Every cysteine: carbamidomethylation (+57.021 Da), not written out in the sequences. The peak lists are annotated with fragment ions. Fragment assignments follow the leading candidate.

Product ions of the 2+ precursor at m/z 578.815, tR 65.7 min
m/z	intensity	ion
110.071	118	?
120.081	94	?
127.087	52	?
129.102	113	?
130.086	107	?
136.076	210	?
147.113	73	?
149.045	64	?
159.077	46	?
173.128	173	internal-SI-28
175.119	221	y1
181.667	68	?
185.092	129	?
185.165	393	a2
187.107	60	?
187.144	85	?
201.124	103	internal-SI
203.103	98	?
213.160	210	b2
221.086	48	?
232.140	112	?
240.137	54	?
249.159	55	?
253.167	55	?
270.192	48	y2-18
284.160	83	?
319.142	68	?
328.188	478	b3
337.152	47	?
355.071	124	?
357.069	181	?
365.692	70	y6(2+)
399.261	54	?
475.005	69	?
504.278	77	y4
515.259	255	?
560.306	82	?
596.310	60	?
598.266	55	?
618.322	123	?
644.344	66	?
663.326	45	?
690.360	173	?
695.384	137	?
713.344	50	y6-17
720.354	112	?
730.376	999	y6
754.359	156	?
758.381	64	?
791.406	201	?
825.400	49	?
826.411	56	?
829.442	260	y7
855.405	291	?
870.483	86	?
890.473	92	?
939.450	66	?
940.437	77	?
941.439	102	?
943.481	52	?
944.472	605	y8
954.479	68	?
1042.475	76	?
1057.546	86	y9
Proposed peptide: VLDVPEESIR
Posterior probability: 99%
Could also be: none close
Modifications: none; Monoisotopic mass: 1155.6136 Da; Backbone bonds with an ion: 6 of 9; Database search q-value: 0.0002; Residues the ladder does not order: P5-E6, E7-I9

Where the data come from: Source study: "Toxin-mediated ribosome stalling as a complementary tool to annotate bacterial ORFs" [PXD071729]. Derived from Mycobacterium tuberculosis H37Rv. The protein sample was treated with trypsin for digestion. The experiment used Orbitrap Eclipse as its mass spectrometer.